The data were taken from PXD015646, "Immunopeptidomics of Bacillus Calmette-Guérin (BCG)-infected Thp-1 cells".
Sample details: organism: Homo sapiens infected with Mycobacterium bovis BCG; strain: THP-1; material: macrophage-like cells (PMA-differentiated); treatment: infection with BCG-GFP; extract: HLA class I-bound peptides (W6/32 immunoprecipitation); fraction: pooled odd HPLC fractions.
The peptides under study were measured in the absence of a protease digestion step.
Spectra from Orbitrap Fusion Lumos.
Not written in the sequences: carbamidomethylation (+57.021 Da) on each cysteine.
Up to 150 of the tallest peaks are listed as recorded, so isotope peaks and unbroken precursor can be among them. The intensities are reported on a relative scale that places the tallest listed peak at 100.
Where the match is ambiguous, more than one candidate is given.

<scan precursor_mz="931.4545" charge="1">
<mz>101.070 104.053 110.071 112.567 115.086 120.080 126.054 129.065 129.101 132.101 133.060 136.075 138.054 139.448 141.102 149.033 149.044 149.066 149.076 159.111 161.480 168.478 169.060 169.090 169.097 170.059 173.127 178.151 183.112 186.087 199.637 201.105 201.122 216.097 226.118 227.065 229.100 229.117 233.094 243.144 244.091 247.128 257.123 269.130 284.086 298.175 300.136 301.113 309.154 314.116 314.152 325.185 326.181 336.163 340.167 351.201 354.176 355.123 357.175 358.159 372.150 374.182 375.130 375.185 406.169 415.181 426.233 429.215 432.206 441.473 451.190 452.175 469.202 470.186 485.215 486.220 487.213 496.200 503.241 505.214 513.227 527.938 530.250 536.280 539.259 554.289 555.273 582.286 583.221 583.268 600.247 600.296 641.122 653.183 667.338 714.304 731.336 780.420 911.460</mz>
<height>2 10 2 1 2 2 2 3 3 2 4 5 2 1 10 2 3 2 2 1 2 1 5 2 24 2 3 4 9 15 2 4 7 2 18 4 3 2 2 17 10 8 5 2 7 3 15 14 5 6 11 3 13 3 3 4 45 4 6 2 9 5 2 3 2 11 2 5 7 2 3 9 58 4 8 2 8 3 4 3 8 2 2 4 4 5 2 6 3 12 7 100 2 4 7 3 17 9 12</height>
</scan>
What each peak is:
* 101.07 = Imm-Q
* 104.05 = Imm-M
* 132.10 = y(1)
* 173.13 = a(2)
* 201.12 = b(2)
* 226.12 = int. PAG
* 229.12 = y(2)-H2O
* 247.13 = y(2)
* 257.12 = int. AGQ
* 300.14 = int. MPA
* 301.11 = int. GQD
* 354.18 = int. PAGQ
* 357.18 = y(3)-H2O
* 372.15 = int. AGQD
* 415.18 = y(4)-NH3
* 429.22 = b(4)
* 432.21 = y(4)
* 469.20 = int. PAGQD
* 503.24 = y(5)
* 539.26 = b(6)-H2O
* 582.29 = y(6)-H2O
* 583.27 = y(6)-NH3
* 600.30 = y(6)
* 714.30 = y(7)-NH3
* 731.34 = y(7)
Assignment: VTMPAGQDL
ID confidence: 0.99
Modifications: none
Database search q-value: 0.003
Observed mass: 930.447 Da